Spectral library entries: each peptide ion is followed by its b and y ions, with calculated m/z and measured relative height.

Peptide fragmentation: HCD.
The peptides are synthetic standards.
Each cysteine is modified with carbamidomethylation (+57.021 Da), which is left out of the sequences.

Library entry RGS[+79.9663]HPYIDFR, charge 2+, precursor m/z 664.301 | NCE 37
175.119 13 [y1+]
214.130 4 [b2+]
322.187 100 [y2+]
437.214 2 [y3+]
713.362 2 [y5+]
810.414 11 [y6+]
947.473 5 [y7+]
1006.414 2 [b8+]

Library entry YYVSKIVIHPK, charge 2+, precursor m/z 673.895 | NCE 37
147.113 19 [y1+]
244.166 100 [y2+]
297.192 2 [y5++]
327.134 88 [b2+]
381.224 36 [y3+]
417.782 5 [y7++]
426.202 10 [b3+]
461.298 8 [y8++]
494.309 12 [y4+]
510.832 7 [y9++]
513.234 4 [b4+]
592.364 8 [y10++]
593.377 23 [y5+]
641.329 3 [b5+]
706.461 31 [y6+]
754.413 10 [b6+]
834.556 10 [y7+]
853.482 7 [b7+]
921.588 32 [y8+]
966.566 4 [b8+]
1020.656 16 [y9+]
1103.625 7 [b9+]
1183.720 1 [y10+]

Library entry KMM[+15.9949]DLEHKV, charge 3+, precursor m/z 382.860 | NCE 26
118.086 11 [y1+]
192.124 25 [y3++]
246.181 45 [y2+]
256.645 5 [y4++]
260.143 4 [b2+]
261.606 5 [b4++]
313.187 42 [y5++]
370.701 6 [y6++]
383.240 80 [y3+]
407.178 8 [b3+]
444.218 16 [y7++]
451.199 7 [b7++]
509.738 44 [y8++]
512.283 46 [y4+]
515.246 13 [b8++]
522.205 100 [b4+]
625.367 7 [y5+]
635.289 15 [b5+]
740.394 24 [y6+]
764.332 8 [b6+]
887.429 6 [y7+]
901.391 5 [b7+]

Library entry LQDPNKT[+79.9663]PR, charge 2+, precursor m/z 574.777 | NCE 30
175.119 5 [y1+]
242.150 21 [b2+]
272.172 100 [y2+]
357.177 22 [b3+]
396.692 13 [y6++]
454.205 7 [y7++]
518.235 5 [y8++]
568.273 3 [b5+]
696.367 9 [b6+]
792.376 31 [y6+]
877.382 4 [b7+]
907.403 16 [y7+]

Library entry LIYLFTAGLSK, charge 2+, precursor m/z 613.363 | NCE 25
227.175 56 [b2+]
234.145 4 [y2+]
347.229 1 [y3+]
390.239 30 [b3+]
404.250 6 [y4+]
475.287 6 [y5+]
500.279 11 [y9++]
503.323 6 [b4+]
556.821 1 [y10++]
576.335 17 [y6+]
650.391 1 [b5+]
723.404 56 [y7+]
836.488 28 [y8+]
999.551 100 [y9+]
1112.635 3 [y10+]